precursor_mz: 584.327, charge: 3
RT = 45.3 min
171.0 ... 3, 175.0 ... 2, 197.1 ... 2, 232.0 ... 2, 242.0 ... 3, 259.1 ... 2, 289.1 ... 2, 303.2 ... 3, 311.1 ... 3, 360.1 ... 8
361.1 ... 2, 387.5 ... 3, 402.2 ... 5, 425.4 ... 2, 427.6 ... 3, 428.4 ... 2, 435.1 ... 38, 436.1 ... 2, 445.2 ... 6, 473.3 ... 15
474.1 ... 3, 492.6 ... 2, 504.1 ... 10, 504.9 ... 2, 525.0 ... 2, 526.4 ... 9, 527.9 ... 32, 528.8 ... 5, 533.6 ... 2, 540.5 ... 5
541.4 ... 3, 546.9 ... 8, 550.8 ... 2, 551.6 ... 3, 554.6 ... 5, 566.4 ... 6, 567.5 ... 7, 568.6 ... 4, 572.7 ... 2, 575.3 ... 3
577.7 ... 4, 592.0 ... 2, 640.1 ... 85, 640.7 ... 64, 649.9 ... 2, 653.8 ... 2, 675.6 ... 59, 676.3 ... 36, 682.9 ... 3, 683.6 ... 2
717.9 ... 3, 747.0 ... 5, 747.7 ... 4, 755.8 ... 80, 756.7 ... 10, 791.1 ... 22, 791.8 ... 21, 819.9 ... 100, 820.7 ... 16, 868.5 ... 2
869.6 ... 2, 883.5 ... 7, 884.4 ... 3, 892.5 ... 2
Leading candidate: IGAC[Carbamidomethyl]APVVDIPRDIVR, 99%
Modified residues: carbamidomethylation on C4
Chemical formula: C76H131N23O22S
Matched intensity: 62%
Bonds covered: 8 of 15
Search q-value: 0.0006
Source protein: Uncharacterized protein (Tb10.61.3130, Q388M0)
Residues: 566-581
Organism: Trypanosoma brucei
Identified fragments: 819.9 y15²⁺, 640.1 y11²⁺, 755.8 y13²⁺, 675.6 y12²⁺, 435.1 y7²⁺, 527.9 y14³⁺, 791.1 y14²⁺, 473.3 b5, 504.1 y13³⁺, 883.5 b9, 402.2 b4, 387.5 y3, 884.4 b9 M+1, 682.9 b13²⁺, 474.1 b5 M+1, 868.5 y7, 175.0 y1

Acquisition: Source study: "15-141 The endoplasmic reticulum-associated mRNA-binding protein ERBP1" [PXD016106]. Sample organism: Trypanosoma brucei. Experimental condition: material: bloodstream-form cells, affinity-purified protein complexes; extract: tandem affinity purification eluate. Enzyme used for proteolysis: trypsin. Acquisition: CID on LTQ Orbitrap. Fragment m/z values are accurate only to about 0.5.